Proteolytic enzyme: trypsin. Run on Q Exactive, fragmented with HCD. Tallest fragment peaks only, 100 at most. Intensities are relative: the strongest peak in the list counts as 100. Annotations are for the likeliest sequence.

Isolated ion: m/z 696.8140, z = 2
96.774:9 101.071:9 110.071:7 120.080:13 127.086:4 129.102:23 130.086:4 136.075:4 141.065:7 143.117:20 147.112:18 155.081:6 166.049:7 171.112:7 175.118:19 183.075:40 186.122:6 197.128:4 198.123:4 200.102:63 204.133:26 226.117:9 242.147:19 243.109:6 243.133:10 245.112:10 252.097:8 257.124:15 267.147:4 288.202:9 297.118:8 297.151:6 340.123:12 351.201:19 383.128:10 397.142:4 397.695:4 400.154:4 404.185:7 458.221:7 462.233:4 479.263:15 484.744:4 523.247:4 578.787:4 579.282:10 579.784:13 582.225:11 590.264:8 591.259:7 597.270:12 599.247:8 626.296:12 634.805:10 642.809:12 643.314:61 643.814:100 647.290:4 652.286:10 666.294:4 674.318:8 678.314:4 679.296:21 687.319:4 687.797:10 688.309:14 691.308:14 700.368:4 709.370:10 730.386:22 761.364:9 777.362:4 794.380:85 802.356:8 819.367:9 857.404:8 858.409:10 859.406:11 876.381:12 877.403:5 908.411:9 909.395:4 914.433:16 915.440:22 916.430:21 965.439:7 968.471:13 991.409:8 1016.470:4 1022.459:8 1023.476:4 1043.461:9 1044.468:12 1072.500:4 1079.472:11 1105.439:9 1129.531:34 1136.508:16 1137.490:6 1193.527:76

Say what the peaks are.
794.380 (y7), 1193.527 (y13), 200.102 (b2), 183.075 (b2-NH3), 1129.531 (y13-CH4SO), 204.133 (y2), 129.102 (y1-H2O), 730.386 (y7-CH4SO), 351.201 (y3), 147.112 (y1), 1136.508 (y12), 257.124 (b3), 479.263 (y4), 688.309 (p-NH3²⁺), 120.080 (imm(F)), 626.296 (y5), 597.270 (y13²⁺), 582.225 (b8-NH3), 101.071 (imm(Q)), 297.118 (b4-NH3), 599.247 (b8), 1022.459 (y10), 591.259 (internal PAM(+15.99)QF), 965.439 (y9), 186.122 (y2-H2O), 243.109 (internal QGG), 462.233 (y4-NH3), 130.086 (y1-NH3), 777.362 (y7-NH3), 397.695 (y7²⁺)

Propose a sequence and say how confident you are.
AQGGGGGNPAM(+15.99)QFGK
Chance of being right: 90%